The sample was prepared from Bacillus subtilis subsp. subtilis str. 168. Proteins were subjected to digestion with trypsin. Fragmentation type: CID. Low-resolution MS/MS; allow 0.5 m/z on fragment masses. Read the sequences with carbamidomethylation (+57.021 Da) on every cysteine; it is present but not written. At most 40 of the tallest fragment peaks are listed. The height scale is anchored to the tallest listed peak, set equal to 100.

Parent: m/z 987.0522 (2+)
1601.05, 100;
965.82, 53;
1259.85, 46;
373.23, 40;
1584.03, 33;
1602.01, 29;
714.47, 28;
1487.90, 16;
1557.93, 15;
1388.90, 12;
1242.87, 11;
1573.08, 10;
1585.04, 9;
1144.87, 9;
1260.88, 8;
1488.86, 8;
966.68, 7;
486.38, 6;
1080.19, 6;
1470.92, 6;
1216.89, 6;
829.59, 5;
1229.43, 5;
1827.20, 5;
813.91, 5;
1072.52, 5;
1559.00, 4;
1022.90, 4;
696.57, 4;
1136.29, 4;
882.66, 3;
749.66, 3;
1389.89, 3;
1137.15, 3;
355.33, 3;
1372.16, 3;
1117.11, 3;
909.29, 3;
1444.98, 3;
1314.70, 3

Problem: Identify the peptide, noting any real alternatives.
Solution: (carb)-LILETIRYVDEVIPEK
P(correct): 85%
Lower-ranked matches: other (15%)

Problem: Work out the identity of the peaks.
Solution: 1601.05 = b13 | 1259.85 = b10 | 373.23 = y3 | 1584.03 = b13-NH3 | 1602.01 = b13 M+1 | 714.47 = y6 | 1487.90 = b12 | 1388.90 = b11 | 1242.87 = b10-NH3 | 1573.08 = a13 | 1585.04 = b13-NH3 M+1 | 1144.87 = b9 | 1260.88 = b10 M+1 | 1488.86 = b12 M+1 | 486.38 = y4 | 1470.92 = b12-NH3 | 829.59 = y7 | 1827.20 = b15 | 696.57 = y6-H2O | 882.66 = b7 | 1389.89 = b11 M+1 | 909.29 = y15^2 | 1444.98 = y12-NH3

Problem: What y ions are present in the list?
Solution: y3, y4, y6, y7 and y15.

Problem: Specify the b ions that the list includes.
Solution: b7, b9, b10, b11, b12, b13 and b15.

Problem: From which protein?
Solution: Glycerol-3-phosphate cytidylyltransferase (tagD, P27623), residues 57 to 72.

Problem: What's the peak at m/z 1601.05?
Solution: The peak at m/z 1601.05 is the ion b13, which here means the first 13 residues (LILETIRYVDEVI), charge 1+.